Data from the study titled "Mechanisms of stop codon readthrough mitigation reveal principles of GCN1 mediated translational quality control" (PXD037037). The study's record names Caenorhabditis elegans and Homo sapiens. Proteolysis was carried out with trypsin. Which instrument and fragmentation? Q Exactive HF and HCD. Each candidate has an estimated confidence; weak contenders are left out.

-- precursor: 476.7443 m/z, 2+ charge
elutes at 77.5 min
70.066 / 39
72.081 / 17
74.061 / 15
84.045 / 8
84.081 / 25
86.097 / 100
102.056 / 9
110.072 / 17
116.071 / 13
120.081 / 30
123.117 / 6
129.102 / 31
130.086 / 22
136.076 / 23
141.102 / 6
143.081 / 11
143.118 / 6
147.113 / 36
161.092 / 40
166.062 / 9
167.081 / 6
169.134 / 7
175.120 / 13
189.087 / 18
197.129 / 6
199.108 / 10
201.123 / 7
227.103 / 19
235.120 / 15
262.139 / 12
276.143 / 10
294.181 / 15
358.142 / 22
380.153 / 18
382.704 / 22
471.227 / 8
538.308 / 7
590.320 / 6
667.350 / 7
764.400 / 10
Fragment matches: 147.113 y1, 294.181 y2, 538.308 y4, 667.350 y5, 764.400 y6, 382.704 y6²⁺, 189.087 b2, 129.102 y1-H2O, 130.086 y1-NH3, 74.061 a1, 161.092 a2, 199.108 int PE-CO, 227.103 int PE, 358.142 int PEM, 471.227 int PEMI, 70.066 imm(P), 84.045 imm(E-H2O), 84.081 imm(K-NH3), 86.097 imm(L/I), 102.056 imm(E), 120.081 imm(F)
Shortlist: {"TSPEMIFK": "very strong"}
Calculated monoisotopic mass: 951.4736 Da
Precursor error: +0.5 ppm
Intensity explained: 70%
Cleavages seen: 5 of 7
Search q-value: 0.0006
Protein's organism: Caenorhabditis elegans
Precursor neutral mass: 951.474 Da